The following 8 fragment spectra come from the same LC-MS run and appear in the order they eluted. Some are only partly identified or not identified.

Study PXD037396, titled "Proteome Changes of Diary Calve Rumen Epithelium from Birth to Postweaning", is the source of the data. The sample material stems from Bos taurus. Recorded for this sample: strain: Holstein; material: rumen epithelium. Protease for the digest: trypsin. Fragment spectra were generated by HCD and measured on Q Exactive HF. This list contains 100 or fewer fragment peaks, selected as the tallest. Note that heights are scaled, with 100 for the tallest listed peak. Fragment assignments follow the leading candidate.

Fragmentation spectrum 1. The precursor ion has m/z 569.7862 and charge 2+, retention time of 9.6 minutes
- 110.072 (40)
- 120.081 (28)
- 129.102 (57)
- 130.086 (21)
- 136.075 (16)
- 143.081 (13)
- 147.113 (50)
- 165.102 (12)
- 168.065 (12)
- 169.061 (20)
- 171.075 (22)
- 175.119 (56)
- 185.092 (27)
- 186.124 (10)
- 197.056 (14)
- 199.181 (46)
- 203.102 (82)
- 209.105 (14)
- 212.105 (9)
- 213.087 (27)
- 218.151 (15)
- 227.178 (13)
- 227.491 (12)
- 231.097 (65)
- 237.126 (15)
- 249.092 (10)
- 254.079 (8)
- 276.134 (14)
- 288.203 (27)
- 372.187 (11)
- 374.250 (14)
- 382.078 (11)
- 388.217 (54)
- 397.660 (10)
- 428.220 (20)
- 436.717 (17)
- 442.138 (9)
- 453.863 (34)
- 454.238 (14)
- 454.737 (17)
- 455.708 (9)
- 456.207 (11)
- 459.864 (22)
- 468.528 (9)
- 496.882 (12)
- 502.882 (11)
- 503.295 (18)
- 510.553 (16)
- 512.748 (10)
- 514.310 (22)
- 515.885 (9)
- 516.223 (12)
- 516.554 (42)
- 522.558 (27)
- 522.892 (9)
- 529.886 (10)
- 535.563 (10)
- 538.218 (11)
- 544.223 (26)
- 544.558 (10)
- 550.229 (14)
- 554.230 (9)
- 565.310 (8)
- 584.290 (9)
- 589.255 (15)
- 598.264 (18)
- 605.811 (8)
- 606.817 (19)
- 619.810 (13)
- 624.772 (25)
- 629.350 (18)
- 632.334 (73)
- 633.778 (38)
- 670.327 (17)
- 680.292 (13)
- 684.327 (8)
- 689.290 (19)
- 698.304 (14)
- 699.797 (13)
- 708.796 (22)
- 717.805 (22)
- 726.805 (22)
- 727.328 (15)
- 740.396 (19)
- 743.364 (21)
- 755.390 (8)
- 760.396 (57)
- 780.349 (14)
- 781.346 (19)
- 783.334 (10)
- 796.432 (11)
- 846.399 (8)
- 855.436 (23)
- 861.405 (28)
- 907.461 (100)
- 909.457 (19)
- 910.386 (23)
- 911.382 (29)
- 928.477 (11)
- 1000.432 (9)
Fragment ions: y1 +R at 175.119, y3 +AK at 374.250, y4 +E at 503.295, y5 +E at 632.334, y6 +Q at 760.396, y7 +F at 907.461, y7++ at 454.238, b2 +TE at 231.097, y6-NH3 at 743.364, y6-NH3++ at 372.187, b2-H2O at 213.087, a2 at 203.102, immonium F at 120.081, y7++ M+1 at 454.737
Assignment: TEFQEEAKR via the M+1 peak [0.99]
Source protein: Desmoplakin (DSP, E1BKT9)
Observed mass: 1137.558 Da (M+1 peak)

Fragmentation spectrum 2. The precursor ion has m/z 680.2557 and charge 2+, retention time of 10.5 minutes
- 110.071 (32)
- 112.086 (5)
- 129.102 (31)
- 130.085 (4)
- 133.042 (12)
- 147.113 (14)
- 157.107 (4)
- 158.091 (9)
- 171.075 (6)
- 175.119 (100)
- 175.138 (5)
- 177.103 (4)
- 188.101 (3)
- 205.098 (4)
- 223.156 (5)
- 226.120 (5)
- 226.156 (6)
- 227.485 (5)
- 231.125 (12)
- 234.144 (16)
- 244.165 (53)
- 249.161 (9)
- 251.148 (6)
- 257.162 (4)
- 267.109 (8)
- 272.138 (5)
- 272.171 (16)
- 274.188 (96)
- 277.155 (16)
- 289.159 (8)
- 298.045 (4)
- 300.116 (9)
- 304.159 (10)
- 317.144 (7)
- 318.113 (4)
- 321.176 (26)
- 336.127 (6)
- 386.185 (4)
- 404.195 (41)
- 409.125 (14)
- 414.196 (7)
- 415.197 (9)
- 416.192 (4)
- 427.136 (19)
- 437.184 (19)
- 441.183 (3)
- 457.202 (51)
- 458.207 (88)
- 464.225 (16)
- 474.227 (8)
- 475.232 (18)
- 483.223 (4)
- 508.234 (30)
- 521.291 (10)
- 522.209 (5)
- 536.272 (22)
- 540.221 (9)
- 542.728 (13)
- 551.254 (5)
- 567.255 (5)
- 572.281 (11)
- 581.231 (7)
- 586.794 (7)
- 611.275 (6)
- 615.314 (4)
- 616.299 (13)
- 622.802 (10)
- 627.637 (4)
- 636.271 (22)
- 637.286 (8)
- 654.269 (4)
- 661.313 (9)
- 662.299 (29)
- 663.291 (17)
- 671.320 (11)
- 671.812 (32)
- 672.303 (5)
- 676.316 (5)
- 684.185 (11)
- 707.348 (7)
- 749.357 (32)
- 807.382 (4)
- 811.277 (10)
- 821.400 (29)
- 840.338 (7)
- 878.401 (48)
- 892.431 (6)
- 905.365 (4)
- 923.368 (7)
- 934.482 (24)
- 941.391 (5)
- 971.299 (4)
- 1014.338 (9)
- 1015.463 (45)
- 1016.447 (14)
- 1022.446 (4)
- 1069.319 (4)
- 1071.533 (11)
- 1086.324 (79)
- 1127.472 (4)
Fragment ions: no assignments
Assignment: unassigned
Observed mass: 1358.497 Da

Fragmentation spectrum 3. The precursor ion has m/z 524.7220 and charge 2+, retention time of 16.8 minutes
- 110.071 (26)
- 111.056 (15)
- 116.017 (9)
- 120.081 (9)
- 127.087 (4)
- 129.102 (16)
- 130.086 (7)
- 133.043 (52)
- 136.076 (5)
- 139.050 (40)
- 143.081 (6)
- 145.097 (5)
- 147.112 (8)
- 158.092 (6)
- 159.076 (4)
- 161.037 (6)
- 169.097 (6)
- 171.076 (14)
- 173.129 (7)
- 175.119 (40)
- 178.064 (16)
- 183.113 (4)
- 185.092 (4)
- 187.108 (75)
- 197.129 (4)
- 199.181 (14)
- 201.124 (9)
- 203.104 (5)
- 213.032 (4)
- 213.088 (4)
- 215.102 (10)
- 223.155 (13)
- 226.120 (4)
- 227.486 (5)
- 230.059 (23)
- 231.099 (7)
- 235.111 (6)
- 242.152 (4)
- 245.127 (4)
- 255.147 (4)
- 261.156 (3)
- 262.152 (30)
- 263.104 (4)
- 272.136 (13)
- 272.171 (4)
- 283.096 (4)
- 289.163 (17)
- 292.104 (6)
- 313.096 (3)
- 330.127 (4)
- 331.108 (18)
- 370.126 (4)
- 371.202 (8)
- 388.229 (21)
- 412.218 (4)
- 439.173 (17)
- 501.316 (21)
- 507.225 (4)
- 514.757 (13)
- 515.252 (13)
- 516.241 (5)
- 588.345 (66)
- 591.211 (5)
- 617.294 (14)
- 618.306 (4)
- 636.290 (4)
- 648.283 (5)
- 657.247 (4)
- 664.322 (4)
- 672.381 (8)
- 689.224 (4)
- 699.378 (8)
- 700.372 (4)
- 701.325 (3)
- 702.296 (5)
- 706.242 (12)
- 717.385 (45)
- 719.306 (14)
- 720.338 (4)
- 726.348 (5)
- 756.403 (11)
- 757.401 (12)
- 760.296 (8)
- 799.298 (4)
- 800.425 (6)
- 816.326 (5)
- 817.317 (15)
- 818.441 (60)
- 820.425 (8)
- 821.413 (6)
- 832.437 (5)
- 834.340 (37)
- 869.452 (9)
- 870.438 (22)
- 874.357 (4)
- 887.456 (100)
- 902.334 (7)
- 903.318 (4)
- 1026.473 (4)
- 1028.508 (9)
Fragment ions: no assignments
Assignment: no peptide assigned
Observed mass: 1047.429 Da

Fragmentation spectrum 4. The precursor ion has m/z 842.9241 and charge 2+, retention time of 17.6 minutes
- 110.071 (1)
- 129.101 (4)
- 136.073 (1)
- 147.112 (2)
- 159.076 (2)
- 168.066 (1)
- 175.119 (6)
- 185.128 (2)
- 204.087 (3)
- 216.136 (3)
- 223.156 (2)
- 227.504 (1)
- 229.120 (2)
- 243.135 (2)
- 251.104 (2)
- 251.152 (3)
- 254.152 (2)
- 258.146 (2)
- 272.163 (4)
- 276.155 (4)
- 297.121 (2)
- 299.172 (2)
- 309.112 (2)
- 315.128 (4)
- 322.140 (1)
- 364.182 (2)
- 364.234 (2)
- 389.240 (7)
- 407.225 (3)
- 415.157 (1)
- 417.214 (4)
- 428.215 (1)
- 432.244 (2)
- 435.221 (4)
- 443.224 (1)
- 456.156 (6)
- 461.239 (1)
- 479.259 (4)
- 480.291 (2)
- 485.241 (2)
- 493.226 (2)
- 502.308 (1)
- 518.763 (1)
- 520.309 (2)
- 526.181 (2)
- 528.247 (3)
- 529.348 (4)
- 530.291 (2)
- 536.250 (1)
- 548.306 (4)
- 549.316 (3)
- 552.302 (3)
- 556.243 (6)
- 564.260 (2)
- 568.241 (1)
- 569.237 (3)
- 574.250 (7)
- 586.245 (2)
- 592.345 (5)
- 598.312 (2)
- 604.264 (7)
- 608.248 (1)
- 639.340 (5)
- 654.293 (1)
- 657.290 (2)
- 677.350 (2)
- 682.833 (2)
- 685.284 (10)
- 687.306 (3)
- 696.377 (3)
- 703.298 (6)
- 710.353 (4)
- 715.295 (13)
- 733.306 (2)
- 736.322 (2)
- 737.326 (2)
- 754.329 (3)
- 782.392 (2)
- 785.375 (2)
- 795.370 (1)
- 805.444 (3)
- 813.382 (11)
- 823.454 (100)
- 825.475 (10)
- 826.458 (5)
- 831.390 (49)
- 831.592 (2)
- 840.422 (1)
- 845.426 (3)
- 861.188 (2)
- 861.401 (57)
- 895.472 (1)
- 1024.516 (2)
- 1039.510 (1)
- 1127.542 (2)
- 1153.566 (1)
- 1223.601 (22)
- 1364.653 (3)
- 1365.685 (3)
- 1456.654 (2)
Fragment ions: y1 +R at 175.119, y8 at 840.422, y10 +AQ at 1039.510, y12 +PS at 1223.601, b2 +TG at 159.076, b5 +SSK at 461.239, y5-NH3 at 536.250, b4-H2O at 315.128, b5-H2O at 443.224
Assignment: TGSSKPSAQSSLGSFSR via the M+1 peak [0.30]
Observed mass: 1683.834 Da (M+1 peak)

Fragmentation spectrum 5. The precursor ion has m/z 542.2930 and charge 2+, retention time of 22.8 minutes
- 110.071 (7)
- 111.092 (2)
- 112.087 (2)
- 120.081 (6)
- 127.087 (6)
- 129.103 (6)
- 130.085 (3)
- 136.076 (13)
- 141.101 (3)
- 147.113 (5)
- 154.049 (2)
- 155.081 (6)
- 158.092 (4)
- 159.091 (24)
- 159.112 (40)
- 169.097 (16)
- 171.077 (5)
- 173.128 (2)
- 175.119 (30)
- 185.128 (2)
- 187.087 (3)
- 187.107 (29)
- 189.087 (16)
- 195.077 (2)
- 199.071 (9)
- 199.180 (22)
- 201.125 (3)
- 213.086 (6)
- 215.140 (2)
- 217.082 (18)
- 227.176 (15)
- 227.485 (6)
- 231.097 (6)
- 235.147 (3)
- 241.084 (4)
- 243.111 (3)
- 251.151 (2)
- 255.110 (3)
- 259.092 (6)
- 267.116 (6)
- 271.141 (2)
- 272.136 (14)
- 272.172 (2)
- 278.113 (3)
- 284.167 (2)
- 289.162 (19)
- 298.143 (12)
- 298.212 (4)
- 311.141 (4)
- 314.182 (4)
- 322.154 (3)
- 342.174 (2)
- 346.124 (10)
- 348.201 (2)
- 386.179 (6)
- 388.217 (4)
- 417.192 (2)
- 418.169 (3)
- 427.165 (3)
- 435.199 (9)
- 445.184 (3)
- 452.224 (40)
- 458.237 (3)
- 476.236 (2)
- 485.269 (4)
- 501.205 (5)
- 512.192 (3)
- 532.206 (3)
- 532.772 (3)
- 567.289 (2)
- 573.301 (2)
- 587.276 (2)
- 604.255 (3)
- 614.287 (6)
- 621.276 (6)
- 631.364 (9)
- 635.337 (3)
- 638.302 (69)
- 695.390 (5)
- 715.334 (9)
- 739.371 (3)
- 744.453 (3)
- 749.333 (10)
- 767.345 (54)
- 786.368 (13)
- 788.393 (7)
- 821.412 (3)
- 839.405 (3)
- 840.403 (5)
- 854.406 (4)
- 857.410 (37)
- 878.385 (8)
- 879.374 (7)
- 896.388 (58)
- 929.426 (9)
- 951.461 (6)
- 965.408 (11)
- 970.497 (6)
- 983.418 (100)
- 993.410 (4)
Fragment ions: y1 +R at 175.119, y2 +N at 289.162, y3 +N[-17.0265] at 386.179, y4 +D at 501.205, y5 +I at 614.287, y6 +T at 715.334, y7 +A at 786.368, y8 +A at 857.410, y9 +L at 970.497, b2 +IL at 227.176, b3 +A at 298.212, y1-NH3 at 158.092, y2-NH3 at 272.136, y8-H2O at 839.405, a2 at 199.180, immonium R-NH3 at 112.087
Assignment: ILAATIDN[-17.0265]NR [0.40]; or ILAATIDNN[-17.0265]R [0.35]
Same sequence; the site is what is uncertain.
Observed mass: 1082.571 Da

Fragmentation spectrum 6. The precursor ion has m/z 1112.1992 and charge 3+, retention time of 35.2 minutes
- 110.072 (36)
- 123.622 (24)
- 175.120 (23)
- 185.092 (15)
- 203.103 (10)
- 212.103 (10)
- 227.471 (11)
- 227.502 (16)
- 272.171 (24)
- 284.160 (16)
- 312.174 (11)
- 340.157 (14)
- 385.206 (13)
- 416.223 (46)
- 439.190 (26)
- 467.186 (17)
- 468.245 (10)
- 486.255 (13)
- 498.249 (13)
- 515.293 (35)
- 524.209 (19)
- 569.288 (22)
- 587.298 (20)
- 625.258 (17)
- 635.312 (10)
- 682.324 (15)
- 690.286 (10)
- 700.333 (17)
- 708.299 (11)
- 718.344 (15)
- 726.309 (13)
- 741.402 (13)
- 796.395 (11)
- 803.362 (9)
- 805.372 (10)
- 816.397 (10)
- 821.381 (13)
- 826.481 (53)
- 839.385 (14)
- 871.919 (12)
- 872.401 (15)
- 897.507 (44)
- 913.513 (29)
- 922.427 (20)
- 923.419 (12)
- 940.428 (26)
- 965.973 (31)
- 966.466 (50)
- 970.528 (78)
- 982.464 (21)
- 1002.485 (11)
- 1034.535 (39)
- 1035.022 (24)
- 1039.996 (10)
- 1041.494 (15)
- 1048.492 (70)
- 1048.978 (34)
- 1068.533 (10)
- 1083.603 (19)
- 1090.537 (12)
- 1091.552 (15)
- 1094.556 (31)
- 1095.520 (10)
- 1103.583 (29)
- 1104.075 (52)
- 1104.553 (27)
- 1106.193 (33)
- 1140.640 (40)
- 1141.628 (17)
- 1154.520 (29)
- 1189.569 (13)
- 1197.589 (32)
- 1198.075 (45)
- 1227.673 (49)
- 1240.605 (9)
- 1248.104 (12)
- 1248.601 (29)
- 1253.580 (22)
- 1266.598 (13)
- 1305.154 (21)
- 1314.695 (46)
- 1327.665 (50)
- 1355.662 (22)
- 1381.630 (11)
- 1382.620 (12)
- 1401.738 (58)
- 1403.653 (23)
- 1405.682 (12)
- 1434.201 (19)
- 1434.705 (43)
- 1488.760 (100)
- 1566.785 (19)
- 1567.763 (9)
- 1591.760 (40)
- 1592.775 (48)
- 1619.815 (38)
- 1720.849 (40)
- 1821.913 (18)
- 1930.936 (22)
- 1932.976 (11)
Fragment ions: y1 +R at 175.120, y2 +H at 312.174, y3 +W at 498.249, y4 +H at 635.312, y7 +EAF at 982.464, y9 +GD at 1154.520, y10 +V at 1253.580, y11 +Q at 1381.630, y13 +PL at 1591.760, y13++ at 796.395, y16 +PNQ at 1930.936, y16++ at 965.973, y21++ at 1197.589, y22++ +T at 1248.104, y25++ +TTL at 1405.682, y26++ +G at 1434.201, b4 at 467.186, b5 +G at 524.209, b6 +T at 625.258, b7 +T at 726.309, b8 +L at 839.385, b9 +T at 940.428, b13 at 1266.598, b14 +H at 1403.653, b17++ +PNQ at 871.919, b21++ at 1090.537, y11-H2O++ at 682.324, b7-H2O at 708.299, b8-H2O at 821.381, b9-H2O at 922.427, b13-H2O at 1248.601, a4 at 439.190, precursor-NH3+++ at 1106.193, immonium H at 110.072, y16++ M+1 at 966.466, y26++ M+1 at 1434.705, y13 M+1 at 1592.775
Assignment: VDDHGTTLTPAASHPNQPLQVGDEAFHWHR via the M+1 peak [0.65]; or VDDHGTTLTPAASHPN[+0.9840]QPLQVGDEAFHWHR [0.15]; or VDDHGTTLTPAASHPNQ[+0.9840]PLQVGDEAFHWHR [0.10]
Either deamidation, or the instrument picked a heavier isotope.
Source protein: Sad1 and UNC84 domain containing 1 (SUN1, A0AAA9TPL0)
Observed mass: 3333.576 Da (M+1 peak)

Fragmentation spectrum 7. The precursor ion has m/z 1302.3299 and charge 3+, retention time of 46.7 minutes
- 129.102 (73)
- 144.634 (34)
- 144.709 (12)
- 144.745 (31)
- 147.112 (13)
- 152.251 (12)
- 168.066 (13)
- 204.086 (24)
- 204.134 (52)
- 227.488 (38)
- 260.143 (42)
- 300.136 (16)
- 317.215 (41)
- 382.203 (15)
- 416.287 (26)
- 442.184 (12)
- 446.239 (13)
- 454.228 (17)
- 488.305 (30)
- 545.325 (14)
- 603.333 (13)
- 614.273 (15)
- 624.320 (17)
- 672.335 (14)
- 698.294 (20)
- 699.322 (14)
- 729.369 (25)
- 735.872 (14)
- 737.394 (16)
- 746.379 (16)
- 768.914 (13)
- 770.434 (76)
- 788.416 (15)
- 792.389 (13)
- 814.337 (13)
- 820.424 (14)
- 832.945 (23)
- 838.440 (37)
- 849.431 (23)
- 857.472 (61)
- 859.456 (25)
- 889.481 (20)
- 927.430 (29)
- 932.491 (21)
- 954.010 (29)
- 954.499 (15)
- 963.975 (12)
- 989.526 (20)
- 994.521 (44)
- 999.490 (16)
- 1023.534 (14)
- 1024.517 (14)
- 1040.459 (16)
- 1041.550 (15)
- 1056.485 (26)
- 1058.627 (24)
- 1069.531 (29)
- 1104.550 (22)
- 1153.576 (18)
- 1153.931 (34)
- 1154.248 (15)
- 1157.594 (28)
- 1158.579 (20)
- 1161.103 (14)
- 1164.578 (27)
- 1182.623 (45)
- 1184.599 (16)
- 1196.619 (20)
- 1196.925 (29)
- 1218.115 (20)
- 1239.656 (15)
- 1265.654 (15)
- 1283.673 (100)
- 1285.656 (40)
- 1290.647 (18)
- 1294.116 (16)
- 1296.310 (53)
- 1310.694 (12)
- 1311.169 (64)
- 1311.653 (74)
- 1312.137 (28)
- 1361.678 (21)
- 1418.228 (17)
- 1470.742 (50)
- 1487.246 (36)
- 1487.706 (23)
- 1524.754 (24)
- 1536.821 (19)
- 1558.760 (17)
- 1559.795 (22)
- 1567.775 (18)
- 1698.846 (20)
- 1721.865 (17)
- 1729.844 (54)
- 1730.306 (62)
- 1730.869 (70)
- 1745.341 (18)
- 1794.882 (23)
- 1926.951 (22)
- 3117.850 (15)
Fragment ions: y1 +K at 147.112, y2 +G at 204.134, y3 +I at 317.215, y4 +V at 416.287, y5 +E at 545.325, y7 +PQ at 770.434, y8 +S at 857.472, y9 +H at 994.521, y10 +Y at 1157.594, y11 +Q at 1285.656, y13 +GQ at 1470.742, y13++ at 735.872, y15++ +NL at 849.431, y18 +GGD at 1926.951, y18++ at 963.975, y19++ +A at 999.490, y22++ +QLE at 1184.599, y25++ +PGV at 1311.169, y26++ +T at 1361.678, y27++ +L at 1418.228, y32++ at 1729.844, b4 at 446.239, b6 +PE at 672.335, b8 +FL at 932.491, b9 +H at 1069.531, b10 +L at 1182.623, b11 +T at 1283.673, b14 +PGV at 1536.821, b14++ at 768.914, b15++ +Q at 832.945, b16++ +L at 889.481, b17++ +E at 954.010, b18++ +A at 989.526, b22++ at 1161.103, b29++ at 1567.775, y1-H2O at 129.102, y16-H2O at 1794.882, b3-H2O at 300.136, b11-H2O at 1265.654, b29-H2O++ at 1558.760, a9 at 1041.550, precursor-NH3+++ at 1296.310, internal MK at 260.143, internal PQEV at 454.228, internal PEFLHL at 737.394
Assignment: VSMKPEFLHLTPGVQLEAGGDNLGQQYHSPQEVIGK via the M+1 peak [0.99]
Source protein: Uridine 5'-monophosphate synthase (UMPS, P31754)
Observed mass: 3903.968 Da (M+1 peak)

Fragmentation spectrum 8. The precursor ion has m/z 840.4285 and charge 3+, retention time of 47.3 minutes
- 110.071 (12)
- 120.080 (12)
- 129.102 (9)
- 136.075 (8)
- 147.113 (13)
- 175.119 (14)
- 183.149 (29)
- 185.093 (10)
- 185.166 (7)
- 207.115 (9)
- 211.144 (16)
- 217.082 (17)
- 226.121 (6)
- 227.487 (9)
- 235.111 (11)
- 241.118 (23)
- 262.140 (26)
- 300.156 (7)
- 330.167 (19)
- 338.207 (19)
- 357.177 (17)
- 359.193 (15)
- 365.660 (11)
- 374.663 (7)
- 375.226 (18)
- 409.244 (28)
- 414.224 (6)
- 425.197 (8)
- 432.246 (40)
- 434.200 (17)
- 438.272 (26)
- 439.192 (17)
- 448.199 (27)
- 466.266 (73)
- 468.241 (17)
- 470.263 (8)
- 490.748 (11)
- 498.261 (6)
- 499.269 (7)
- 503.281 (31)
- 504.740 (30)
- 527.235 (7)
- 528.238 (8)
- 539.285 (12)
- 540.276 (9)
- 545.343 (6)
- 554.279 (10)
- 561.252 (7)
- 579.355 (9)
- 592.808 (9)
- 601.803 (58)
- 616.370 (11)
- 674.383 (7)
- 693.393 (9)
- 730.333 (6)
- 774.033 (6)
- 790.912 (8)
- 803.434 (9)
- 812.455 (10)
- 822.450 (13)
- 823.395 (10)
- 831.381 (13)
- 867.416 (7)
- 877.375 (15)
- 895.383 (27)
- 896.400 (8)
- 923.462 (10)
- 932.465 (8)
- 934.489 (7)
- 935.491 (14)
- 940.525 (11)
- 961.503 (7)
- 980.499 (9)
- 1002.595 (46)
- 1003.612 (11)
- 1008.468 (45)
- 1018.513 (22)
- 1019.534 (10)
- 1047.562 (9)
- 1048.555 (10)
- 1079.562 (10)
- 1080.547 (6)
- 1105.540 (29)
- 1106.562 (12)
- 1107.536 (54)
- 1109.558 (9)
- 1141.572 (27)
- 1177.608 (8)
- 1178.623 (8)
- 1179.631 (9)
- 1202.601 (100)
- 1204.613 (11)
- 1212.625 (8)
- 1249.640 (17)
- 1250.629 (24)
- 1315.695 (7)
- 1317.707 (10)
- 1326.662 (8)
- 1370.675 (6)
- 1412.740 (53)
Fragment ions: y1 +R at 175.119, y5 at 545.343, y6 +E at 674.383, y7 +E at 803.434, y9 +GT at 961.503, y10 +G at 1018.513, y11 +S at 1105.540, y12 +P at 1202.601, y12++ at 601.803, y13 +L at 1315.695, y14 +P at 1412.740, y22++ at 1178.623, b3 +[+26.0157]-HLH at 414.224, b6++ +C[+57.0215]SS at 374.663, b7 +F at 895.383, b7++ at 448.199, b8 +L at 1008.468, b8++ at 504.740, b9 +V at 1107.536, b9++ at 554.279, b10 +P at 1204.613, b17++ at 923.462, y12-H2O++ at 592.808, b6-H2O++ at 365.660, b7-H2O at 877.375, b7-H2O++ at 439.192, internal EVA at 300.156, immonium H at 110.071, immonium F at 120.080
Assignment: [+26.0157]-HLHC[+57.0215]SSFLVPLPSGGTEEVATVR [0.75]
Observed mass: 2518.264 Da